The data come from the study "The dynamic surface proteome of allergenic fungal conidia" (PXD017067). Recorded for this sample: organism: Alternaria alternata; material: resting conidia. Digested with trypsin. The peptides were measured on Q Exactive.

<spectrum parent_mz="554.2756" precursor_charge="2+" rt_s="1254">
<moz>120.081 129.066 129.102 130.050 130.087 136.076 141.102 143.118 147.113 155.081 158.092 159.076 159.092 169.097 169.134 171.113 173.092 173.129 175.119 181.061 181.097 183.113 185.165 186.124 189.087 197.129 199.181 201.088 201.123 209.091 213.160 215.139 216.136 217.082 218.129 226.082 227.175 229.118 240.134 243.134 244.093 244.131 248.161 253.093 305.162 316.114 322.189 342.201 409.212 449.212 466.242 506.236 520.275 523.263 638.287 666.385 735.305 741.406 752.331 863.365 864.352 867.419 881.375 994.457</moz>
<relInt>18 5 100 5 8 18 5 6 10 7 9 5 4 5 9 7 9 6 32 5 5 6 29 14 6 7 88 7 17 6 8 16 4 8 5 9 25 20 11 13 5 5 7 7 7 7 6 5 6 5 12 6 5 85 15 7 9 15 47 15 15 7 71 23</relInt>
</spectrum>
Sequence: ILENDGGSFR (99%)
Modifications: none | Intensity explained: 55% | Cleavages seen: 8 of 9 | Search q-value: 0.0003 | Neutral mass: 1106.537 Da | Order not shown by the fragments: G7-S8
Annotation: 199.181 [a2] | 523.263 [y5] | 881.375 [y8] | 752.331 [y7] | 175.119 [y1] | 227.175 [b2] | 994.457 [y9] | 120.081 [Imm-F] | 215.139 [internal LE-CO] | 638.287 [y6] | 863.365 [y8-H2O] | 864.352 [y8-NH3] | 243.134 [internal LE] | 466.242 [y4] | 226.082 [internal EN-H2O] | 735.305 [y7-NH3] | 158.092 [y1-NH3] | 305.162 [y2-NH3] | 322.189 [y2] | 506.236 [y5-NH3] | 449.212 [y4-NH3] | 244.093 [internal EN]